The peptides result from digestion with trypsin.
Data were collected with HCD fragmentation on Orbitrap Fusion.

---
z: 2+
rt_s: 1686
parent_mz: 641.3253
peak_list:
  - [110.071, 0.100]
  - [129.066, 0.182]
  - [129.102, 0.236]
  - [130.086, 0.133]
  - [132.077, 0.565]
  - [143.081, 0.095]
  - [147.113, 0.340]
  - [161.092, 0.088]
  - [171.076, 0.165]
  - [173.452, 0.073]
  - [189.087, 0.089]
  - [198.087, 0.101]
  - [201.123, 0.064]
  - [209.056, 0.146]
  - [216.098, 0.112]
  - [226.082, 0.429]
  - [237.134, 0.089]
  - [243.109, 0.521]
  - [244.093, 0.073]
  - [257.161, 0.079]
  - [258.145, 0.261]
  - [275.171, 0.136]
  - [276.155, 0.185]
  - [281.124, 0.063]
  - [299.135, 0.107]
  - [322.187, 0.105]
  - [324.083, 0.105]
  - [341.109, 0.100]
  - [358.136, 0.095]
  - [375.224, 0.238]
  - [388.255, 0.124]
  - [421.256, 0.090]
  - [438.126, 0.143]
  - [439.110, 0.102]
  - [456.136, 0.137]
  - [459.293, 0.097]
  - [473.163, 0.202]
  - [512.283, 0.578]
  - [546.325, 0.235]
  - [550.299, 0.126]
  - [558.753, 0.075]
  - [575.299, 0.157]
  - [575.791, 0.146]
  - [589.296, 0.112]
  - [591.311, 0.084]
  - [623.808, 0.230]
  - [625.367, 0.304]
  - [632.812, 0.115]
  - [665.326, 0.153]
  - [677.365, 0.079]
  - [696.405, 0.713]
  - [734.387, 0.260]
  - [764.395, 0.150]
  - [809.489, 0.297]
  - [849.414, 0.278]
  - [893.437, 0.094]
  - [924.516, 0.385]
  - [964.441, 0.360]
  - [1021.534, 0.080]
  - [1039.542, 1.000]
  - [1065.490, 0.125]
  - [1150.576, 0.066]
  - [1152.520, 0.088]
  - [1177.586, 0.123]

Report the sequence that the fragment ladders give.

Precursor m/z = 641.3253, charge = 2+, neutral mass = 1280.636 Da.

y series read C-terminus first; origin at water plus a proton (19.018):
y1 147.113: +128.095 = K
y2 276.155: +129.042 = E
y3 375.224: +99.069 = V
y4 512.283: +137.059 = H
y5 625.367: +113.084 = L/I
y6 696.405: +71.038 = A
y7 809.489: +113.084 = L/I
y8 924.516: +115.027 = D
y9 1039.542: +115.026 = D
Gap between the last y ion and the whole peptide (MH+): 242.10 = a gap that could be N + Q

b ladder, starting at 1.007 for a proton, read from the N-terminus:
b2 243.109: +242.102 = a gap that could be N + Q
b3 358.136: +115.027 = D
b4 473.163: +115.027 = D

So far the sequence reads <gap 242.102>DDLALHVEK, with masses in place of the unread parts. Any L could be I.

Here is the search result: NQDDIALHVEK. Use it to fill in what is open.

242.102 Da is NQ, whose residues add up to 242.102.
Whole peptide: calculated 1280.636 Da, measured 1280.636.

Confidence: 99%
Interpreted peaks: 1039.542 [y9], 696.405 [y6], 512.283 [y4], 243.109 [b2], 226.082 [b2-17], 924.516 [y8], 147.113 [y1], 625.367 [y5], 809.489 [y7], 258.145 [y2-18], 375.224 [y3], 129.102 [y1-18], 473.163 [b4], 276.155 [y2], 575.299 [y10-18^2], 575.791 [y10-17^2], 456.136 [b4-17], 130.086 [y1-17], 632.812 [p-17^2], 322.187 [int(ALH)], 110.071 [immonium H], 341.109 [b3-17], 358.136 [b3], 421.256 [int(ALHV)], 237.134 [int(HV)], 1021.534 [y9-18], 244.093 [int(QD)], 1150.576 [y10-17]
Apparently also in the isolation window: GASTNDGMSALQK/2 at m/z 640.30, with 129.066 [b2], 216.098 [b3], 275.171 [y2], 388.255 [y3], 459.293 [y4], 546.325 [y5], 677.365 [y6], 734.387 [y7], 849.414 [y8]